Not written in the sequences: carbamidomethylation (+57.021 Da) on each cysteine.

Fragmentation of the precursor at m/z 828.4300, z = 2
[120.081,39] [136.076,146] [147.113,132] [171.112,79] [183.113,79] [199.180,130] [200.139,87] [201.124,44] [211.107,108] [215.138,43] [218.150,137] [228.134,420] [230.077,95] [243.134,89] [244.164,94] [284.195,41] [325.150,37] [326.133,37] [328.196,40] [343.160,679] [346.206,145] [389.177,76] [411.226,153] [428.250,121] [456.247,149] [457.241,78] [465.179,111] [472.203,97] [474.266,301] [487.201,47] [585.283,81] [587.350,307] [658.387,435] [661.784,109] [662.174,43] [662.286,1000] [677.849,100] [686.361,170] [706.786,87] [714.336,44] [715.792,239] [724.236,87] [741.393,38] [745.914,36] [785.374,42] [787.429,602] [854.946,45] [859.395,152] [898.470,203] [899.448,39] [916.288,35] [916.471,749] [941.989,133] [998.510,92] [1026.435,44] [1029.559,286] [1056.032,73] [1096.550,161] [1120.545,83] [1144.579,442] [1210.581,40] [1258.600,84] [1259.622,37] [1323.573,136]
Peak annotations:
mz,ion
147.113,y1
218.150,y2
346.206,y3
474.266,y4
587.350,y5
658.387,y6
787.429,y7
916.471,y8
1029.559,y9
1144.579,y10
686.361,y12++
200.139,y2-H2O
201.124,y2-NH3
328.196,y3-H2O
457.241,y4-NH3
899.448,y8-NH3
677.849,y12-NH3++
215.138,internal LE-CO
228.134,internal LN
230.077,internal ND
243.134,internal LE
284.195,internal K[Acetyl]L
343.160,internal LND
456.247,internal LNDL
472.203,internal NDLE
487.201,internal DLEE
Ranking:
1) NK[Acetyl]LNDLEEALQQAK 0.65
2) [Acetyl]-NKLNDLEEALQQAK 0.35
The peaks do not settle the modification site.
From protein: Keratin, type II cytoskeletal 2 epidermal (KRT2, P35908) | Position in protein: 440-453 | Species: Homo sapiens

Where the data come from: The sample was obtained from Homo sapiens. The digestion used trypsin. Frag. method: HCD.